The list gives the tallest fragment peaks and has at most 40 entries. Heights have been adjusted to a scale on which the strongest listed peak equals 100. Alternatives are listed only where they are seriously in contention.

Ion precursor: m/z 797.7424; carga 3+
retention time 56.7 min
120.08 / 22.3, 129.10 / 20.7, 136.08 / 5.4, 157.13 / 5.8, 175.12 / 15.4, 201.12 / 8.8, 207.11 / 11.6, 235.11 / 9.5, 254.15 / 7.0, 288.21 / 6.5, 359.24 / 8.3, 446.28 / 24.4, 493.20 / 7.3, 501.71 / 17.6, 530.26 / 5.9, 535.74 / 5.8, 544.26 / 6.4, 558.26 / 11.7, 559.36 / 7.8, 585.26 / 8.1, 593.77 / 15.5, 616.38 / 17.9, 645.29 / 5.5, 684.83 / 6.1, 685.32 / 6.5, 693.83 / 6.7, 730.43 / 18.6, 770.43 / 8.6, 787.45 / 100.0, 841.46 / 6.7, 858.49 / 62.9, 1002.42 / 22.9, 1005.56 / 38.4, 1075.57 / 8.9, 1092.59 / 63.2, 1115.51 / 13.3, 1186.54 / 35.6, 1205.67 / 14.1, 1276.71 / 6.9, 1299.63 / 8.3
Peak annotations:
ion	m/z
y1+	175.12
y2+	288.21
y3+	359.24
y4+	446.28
y5+	559.36
y6+	616.38
y7+	730.43
y8+	787.45
y9+	858.49
y10+	1005.56
y11+	1092.59
y12+	1205.67
y13+	1276.71
b5+	530.26
b6+	645.29
b9+	1002.42
b9++	501.71
b10+	1115.51
b10++	558.26
b11+	1186.54
b11++	593.77
b12+	1299.63
b13++	693.83
y8-NH3+	770.43
y9-NH3+	841.46
y11-NH3+	1075.57
b9-NH3++	493.20
b11-NH3++	585.26
b13-H2O++	684.83
b13-NH3++	685.32
int IS	201.12
int SF-CO	207.11
int SF	235.11
Imm-F	120.08
Match: KQSGEDNQDLAISFAGNGLSALR, 0.99
PTMs: none
Molecular formula: C100H163N31O37
Calculated mass: 2390.1826 Da
Precursor error: +9.5 ppm
Intensity explained: 93%
Backbone bonds with an ion: 16 of 22
From protein: Defensin alpha 5 (DEFA5, Q01523)
Species: Homo sapiens
Measured neutral mass: 2390.205 Da

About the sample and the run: The sample was taken from Homo sapiens. Fragmentation mode: HCD.